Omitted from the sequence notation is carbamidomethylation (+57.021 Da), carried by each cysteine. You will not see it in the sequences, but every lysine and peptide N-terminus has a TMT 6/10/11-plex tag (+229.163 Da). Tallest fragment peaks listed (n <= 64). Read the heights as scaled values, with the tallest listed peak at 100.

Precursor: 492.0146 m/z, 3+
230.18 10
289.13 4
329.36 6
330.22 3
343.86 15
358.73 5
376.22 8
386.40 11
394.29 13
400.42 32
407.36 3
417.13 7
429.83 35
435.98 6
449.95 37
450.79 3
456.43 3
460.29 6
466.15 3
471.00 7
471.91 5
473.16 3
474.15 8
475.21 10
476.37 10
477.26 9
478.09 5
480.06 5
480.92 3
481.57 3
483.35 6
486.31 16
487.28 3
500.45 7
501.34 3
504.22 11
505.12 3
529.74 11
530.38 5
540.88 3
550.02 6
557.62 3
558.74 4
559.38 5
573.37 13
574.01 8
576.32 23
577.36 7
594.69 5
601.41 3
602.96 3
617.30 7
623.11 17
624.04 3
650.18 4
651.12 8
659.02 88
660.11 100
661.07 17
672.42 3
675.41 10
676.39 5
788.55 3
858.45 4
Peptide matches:
1) VKIVTVK (prob. 99%)
Chemical formula: C61[13C]12H131N12[15N]3O15 | Monoisotopic mass: 1473.0263 Da | Explained intensity: 26% | Cleavages seen: 6 of 6 | Protein's organism: Rattus norvegicus | Neutral mass: 1473.022 Da | Stretches of unproven order: none
Peaks accounted for:
230.18 10 <unknown>
289.13 4 <unknown>
329.36 6 <unknown>
330.22 3 <unknown>
343.86 15 <b2²⁺>
358.73 5 <unknown>
376.22 8 <y1>
386.40 11 <unknown>
394.29 13 <unknown>
400.42 32 <b3²⁺>
407.36 3 <unknown>
417.13 7 <unknown>
429.83 35 <unknown>
435.98 6 <unknown>
449.95 37 <b4²⁺>
450.79 3 <unknown>
456.43 3 <unknown>
460.29 6 <unknown>
466.15 3 <unknown>
471.00 7 <unknown>
471.91 5 <unknown>
473.16 3 <unknown>
474.15 8 <unknown>
475.21 10 <y2>
476.37 10 <unknown>
477.26 9 <unknown>
478.09 5 <unknown>
480.06 5 <unknown>
480.92 3 <unknown>
481.57 3 <unknown>
483.35 6 <unknown>
486.31 16 <p-H2O³⁺>
487.28 3 <unknown>
500.45 7 <unknown>
501.34 3 <unknown>
504.22 11 <unknown>
505.12 3 <unknown>
529.74 11 <unknown>
530.38 5 <unknown>
540.88 3 <unknown>
550.02 6 <unknown>
557.62 3 <unknown>
558.74 4 <unknown>
559.38 5 <unknown>
573.37 13 <y6²⁺>
574.01 8 <unknown>
576.32 23 <y3>
577.36 7 <y3+i>
594.69 5 <unknown>
601.41 3 <unknown>
602.96 3 <unknown>
617.30 7 <unknown>
623.11 17 <unknown>
624.04 3 <unknown>
650.18 4 <unknown>
651.12 8 <unknown>
659.02 88 <unknown>
660.11 100 <unknown>
661.07 17 <unknown>
672.42 3 <unknown>
675.41 10 <y4>
676.39 5 <y4+i>
788.55 3 <y5>
858.45 4 <unknown>

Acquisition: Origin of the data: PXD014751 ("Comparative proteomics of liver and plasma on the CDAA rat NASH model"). The sample material stems from Rattus norvegicus. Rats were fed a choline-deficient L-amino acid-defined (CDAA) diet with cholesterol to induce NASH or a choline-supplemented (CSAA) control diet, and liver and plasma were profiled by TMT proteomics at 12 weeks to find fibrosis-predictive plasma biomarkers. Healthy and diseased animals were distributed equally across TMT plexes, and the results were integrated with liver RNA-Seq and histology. Experimental condition: strain: Han Wistar (RjHan:WI); time: 12 weeks on diet; diet: CDAA and CSAA animals mixed in one TMT plex. Proteolysis: trypsin. MS instrument: Orbitrap Fusion Lumos | fragmentation: CID. Fragment tolerance: 0.5 m/z.